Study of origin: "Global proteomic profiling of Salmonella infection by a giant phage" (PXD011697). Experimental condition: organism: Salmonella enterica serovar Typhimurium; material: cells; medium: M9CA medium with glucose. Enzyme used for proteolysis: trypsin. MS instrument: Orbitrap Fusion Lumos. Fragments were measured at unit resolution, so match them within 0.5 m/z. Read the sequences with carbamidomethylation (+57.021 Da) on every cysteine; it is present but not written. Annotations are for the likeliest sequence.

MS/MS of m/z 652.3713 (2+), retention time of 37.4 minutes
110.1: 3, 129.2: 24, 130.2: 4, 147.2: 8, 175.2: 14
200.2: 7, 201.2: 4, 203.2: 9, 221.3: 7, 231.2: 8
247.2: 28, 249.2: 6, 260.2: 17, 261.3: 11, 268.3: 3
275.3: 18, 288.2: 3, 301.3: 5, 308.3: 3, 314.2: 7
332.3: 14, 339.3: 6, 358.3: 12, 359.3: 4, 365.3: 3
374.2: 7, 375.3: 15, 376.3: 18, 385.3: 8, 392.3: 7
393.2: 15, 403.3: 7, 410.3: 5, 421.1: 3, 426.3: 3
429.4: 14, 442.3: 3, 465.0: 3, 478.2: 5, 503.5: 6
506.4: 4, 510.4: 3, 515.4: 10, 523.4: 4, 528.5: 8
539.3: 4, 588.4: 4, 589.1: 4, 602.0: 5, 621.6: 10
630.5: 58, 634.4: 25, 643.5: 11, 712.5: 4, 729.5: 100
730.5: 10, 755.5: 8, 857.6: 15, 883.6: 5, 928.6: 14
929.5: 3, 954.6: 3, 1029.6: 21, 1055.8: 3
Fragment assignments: 175.2: y1+ +R; 503.5: y4+ +TVK; 729.5: y6+ +PE; 365.3: y6++; 857.6: y7+ +K; 928.6: y8+ +A; 465.0: y8++; 1029.6: y9+ +T; 515.4: y9++; 589.1: y10++ +F; 275.3: b2+ +[+26.0157]-TF; 376.3: b3+ +T; 385.3: y3-NH3+; 712.5: y6-NH3+; 358.3: b3-H2O+; 247.2: a2+; 429.4: b4-H2O+ or y7++; 643.5: precursor-H2O++; 730.5: y6+ isotope; 929.5: y8+ isotope
Best match: [+26.0157]-TFTAKPETVKR [80%]
Neutral mass: 1302.728 Da